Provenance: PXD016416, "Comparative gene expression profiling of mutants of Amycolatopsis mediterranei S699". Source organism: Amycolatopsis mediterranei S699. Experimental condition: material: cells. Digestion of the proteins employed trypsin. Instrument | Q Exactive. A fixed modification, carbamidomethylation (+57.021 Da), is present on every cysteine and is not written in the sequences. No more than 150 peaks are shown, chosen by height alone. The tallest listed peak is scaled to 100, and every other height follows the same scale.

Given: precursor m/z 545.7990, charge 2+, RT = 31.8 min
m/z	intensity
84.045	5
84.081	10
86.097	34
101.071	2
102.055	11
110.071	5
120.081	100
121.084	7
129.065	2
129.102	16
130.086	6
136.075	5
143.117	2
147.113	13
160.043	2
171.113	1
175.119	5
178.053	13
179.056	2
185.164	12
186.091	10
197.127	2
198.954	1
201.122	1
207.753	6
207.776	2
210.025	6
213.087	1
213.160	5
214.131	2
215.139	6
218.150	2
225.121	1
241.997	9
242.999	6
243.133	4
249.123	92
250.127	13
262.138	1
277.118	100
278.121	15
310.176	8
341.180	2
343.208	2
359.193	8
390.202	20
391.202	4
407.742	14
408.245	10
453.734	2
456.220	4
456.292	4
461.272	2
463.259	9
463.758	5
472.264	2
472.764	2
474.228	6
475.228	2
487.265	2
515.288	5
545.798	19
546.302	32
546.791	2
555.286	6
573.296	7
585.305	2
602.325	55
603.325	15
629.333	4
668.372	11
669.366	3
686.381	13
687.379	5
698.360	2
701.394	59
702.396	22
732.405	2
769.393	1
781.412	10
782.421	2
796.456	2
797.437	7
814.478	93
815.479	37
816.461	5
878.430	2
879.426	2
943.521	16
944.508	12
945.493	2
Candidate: FELVSRPDK (prob. 99%)
Modifications: none
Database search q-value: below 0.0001
Source protein: UDP-N-acetylglucosamine 2-epimerase (RAM_45705, A0A9R0UE48)
Position in protein: 218-226
Taxon: Amycolatopsis mediterranei
Precursor neutral mass: 1089.583 Da
Residues whose order the peaks leave open: none
Annotation:
y1: 147.113
y2: 262.138
y3: 359.193
y4: 515.288
y5: 602.325
y6: 701.394
y7: 814.478
y7^2: 407.742
y8: 943.521
y8^2: 472.264
b2: 277.118
b3: 390.202
b6: 732.405
y1-H2O: 129.102
y1-NH3: 130.086
y3-H2O: 341.180
y8-H2O^2: 463.259
a2: 249.123
precursor^2: 545.798
internal-LV-CO: 185.164
internal-PD: 213.087
internal-LV: 213.160
internal-EL-CO: 215.139
internal-EL-H2O: 225.121
internal-EL: 243.133
internal-VSR: 343.208
internal-SRPD: 456.220
internal-LVSR: 456.292
imm. E-H2O: 84.045
imm. K-NH3: 84.081
imm. L/I: 86.097
imm. E: 102.055
imm. F: 120.081
imm. F iso1: 121.084
a2 iso1: 250.127
b2 iso1: 278.121
b3 iso1: 391.202
y7^2 iso1: 408.245
y8-H2O^2 iso1: 463.758
y8^2 iso1: 472.764
y5 iso1: 603.325
y6 iso1: 702.396
y7 iso1: 815.479